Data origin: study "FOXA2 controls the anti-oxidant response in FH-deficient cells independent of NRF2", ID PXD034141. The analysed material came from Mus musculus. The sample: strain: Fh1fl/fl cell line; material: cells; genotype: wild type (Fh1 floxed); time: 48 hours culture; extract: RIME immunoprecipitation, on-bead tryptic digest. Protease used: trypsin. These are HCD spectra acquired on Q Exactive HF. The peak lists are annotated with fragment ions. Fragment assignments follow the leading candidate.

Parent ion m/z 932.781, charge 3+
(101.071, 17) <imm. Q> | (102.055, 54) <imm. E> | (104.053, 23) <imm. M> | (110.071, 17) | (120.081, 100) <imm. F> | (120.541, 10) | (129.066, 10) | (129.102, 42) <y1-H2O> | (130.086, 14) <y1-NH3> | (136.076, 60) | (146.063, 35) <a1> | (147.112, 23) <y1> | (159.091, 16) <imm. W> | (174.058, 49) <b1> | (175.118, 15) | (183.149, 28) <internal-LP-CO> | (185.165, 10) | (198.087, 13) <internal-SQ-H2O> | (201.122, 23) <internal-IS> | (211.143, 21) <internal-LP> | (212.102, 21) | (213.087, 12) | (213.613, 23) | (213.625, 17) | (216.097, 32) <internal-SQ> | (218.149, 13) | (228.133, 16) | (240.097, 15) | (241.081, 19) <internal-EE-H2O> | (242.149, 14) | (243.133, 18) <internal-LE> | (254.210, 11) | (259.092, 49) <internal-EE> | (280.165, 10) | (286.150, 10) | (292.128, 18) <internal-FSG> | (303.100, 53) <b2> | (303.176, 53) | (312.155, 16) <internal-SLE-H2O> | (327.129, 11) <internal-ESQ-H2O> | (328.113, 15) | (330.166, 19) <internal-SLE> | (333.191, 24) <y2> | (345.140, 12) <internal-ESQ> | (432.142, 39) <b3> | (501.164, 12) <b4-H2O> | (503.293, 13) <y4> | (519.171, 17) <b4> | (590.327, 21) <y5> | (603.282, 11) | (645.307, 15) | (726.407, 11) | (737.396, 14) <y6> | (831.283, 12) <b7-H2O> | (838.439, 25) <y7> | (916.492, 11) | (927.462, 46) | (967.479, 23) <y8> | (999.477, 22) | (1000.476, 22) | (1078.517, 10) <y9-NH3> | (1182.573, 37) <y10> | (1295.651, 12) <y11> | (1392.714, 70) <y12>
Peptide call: (ac)-MEESQSDISLELPLSQETFSGLWK, 99%
Modifications: acetylation on the N-terminus
Share of listed intensity explained: 68%
Bond coverage: 14 of 23
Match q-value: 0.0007
Precursor neutral mass: 2795.321 Da
Order not shown by the fragments: Q5-L12, S15-Q16, G21-L22